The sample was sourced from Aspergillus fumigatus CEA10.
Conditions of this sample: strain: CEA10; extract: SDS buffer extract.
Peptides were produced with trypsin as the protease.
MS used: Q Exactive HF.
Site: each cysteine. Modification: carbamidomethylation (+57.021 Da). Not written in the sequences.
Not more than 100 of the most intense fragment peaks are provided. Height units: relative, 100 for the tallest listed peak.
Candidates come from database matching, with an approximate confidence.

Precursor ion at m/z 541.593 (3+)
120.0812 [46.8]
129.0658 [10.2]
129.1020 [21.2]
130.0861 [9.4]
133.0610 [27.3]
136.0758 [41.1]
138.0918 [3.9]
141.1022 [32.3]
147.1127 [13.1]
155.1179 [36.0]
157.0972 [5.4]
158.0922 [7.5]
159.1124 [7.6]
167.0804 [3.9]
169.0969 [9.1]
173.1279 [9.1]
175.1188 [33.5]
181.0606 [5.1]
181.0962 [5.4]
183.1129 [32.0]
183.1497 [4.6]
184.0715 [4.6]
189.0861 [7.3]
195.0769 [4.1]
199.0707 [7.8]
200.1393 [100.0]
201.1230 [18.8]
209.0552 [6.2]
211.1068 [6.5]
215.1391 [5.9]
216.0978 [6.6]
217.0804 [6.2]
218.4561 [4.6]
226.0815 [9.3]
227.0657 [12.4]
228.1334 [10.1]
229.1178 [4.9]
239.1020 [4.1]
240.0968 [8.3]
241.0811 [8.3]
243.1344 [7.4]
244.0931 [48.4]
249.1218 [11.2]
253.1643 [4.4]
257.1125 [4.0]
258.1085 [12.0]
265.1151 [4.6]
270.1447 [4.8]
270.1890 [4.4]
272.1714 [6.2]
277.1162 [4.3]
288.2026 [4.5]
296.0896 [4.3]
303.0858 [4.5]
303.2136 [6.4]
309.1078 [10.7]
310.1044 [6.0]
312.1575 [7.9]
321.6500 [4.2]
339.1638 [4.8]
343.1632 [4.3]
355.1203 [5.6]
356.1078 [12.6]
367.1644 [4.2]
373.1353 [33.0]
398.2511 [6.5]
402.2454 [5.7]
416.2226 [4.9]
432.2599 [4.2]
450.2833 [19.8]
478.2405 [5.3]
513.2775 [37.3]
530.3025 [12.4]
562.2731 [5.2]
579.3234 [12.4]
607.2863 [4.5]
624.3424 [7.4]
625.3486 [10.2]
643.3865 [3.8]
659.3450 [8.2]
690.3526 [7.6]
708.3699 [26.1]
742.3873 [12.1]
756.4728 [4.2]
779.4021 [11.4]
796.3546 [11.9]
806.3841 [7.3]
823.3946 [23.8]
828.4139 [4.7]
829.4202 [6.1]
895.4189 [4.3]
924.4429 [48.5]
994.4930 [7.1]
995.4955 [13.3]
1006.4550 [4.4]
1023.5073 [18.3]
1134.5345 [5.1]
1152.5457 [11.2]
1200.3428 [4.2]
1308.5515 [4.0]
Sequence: NIDQEVTDEEFRK
ID confidence: very high, 99%
Formula: C68H107N19O27
Calculated monoisotopic mass: 1621.7584 Da
Intensity explained: 35%
Taxon: Aspergillus fumigatus
Ion assignments:
200.14  a(2)
924.44  y(7)
120.08  imm(F)
373.14  int DQE
708.37  y(5)
823.39  y(6)
129.10  y(1)-H2O
450.28  y(3)
1023.51  y(8)
147.11  y(1)
579.32  y(4)
1152.55  y(9)
228.13  b(2)
130.09  y(1)-NH3
690.35  y(5)-H2O
211.11  b(2)-NH3
303.21  y(2)
1134.53  y(9)-H2O
343.16  b(3)